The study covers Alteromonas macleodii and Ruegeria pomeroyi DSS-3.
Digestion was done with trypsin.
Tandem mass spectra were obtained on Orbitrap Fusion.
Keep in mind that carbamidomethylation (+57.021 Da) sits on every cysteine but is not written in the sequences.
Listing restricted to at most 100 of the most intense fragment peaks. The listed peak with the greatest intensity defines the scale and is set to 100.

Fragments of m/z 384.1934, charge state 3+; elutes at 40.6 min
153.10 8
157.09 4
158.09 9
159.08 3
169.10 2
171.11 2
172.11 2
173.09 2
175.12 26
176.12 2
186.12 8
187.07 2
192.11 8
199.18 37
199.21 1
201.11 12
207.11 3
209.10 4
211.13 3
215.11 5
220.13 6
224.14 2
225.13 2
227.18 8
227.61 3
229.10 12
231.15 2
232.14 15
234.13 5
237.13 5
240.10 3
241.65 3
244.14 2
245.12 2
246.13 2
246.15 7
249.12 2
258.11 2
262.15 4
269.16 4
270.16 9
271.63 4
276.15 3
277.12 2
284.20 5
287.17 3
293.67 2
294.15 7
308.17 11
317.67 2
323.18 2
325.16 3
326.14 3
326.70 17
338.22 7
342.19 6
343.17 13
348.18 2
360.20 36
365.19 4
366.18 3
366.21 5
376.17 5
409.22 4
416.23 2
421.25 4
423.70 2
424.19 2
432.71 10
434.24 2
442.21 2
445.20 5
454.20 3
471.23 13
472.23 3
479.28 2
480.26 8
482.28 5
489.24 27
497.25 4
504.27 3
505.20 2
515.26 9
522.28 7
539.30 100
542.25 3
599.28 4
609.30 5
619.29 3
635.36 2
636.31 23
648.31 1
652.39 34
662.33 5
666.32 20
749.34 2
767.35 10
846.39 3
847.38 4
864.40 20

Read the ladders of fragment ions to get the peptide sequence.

The precursor appears at m/z 384.1934 with charge 3+; its neutral mass is 1149.558 Da.

The y series goes from the C-terminus, and its starting value is water plus a proton (19.018):
y1 175.12: +156.10 = R
y2 232.14: +57.02 = G
y3 360.20: +128.06 = Q
y4 489.24: +129.04 = E
y5 636.31: +147.07 = F
y6 767.35: +131.04 = M
y7 864.40: +97.05 = P
Gap between the last y ion and the whole peptide (MH+): 286.17 = a gap, left open

In the b series, reading runs from the N-terminus and begins at a proton (1.007):
b2 159.08: +158.07 = a mass that would fit A + S, or G + T
b3 287.17: +128.09 = K
b5 515.26: +228.09 = a mass that would fit M + P, or N + N
b6 662.33: +147.07 = F

Putting the steps together: <158.07>KPMFEQGR. This is not a full sequence.

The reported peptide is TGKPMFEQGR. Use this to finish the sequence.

158.07 = TG (calculated 158.069)
Calculated mass 1149.560 Da; observed 1149.558 Da.

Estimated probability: 99%
Annotation:
158.09,y1-NH3+
159.08,b2+
175.12,y1+
215.11,y2-NH3+
232.14,y2+
245.12,y4++
269.16,b3-H2O+
287.17,b3+
342.19,y3-H2O+
343.17,y3-NH3+
360.20,y3+
366.21,b4-H2O+
376.17,int. PMF
423.70,y7-H2O++
424.19,y7-NH3++
432.71,y7++
471.23,y4-H2O+
489.24,y4+
497.25,b5-H2O+
504.27,int. KPMF
515.26,b5+
619.29,y5-NH3+
636.31,y5+
662.33,b6+
749.34,y6-H2O+
767.35,y6+
846.39,y7-H2O+
847.38,y7-NH3+
864.40,y7+
Likely co-fragmented peptide: ILGVHAR/2 at m/z 383.24, with b2+ 227.18, y2+ 246.15, b3+ 284.20, y4+ 482.28, y5+ 539.30, y6+ 652.39